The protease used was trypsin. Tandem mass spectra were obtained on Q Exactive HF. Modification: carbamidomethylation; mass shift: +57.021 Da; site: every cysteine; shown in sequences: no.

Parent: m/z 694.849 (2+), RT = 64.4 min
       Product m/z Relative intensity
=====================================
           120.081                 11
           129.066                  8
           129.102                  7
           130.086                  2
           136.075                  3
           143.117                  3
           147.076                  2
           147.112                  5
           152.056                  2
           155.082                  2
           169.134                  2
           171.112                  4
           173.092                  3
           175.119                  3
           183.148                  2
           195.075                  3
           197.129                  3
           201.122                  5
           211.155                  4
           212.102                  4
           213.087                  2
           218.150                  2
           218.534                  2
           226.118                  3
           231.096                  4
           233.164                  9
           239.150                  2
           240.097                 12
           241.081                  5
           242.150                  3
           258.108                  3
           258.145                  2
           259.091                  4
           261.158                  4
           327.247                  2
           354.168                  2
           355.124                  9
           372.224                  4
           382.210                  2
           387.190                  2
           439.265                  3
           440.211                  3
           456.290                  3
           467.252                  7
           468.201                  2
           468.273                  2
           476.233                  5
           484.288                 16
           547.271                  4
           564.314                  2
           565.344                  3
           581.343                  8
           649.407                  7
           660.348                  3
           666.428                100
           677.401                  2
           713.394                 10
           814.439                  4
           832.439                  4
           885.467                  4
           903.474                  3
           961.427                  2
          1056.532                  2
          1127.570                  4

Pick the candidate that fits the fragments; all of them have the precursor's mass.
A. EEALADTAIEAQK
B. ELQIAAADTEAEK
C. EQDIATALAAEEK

C.

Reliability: near certain, 99%
Explained peaks:
240.097  b2-H2O
355.124  b3-H2O
129.102  y1-H2O
476.233  y4
241.081  b2-NH3
147.112  y1
547.271  y5
885.467  y9-H2O
832.439  y8
903.474  y9
258.108  b2
660.348  y6
130.086  y1-NH3
387.190  y3-H2O
258.145  y2-H2O
468.201  b4-H2O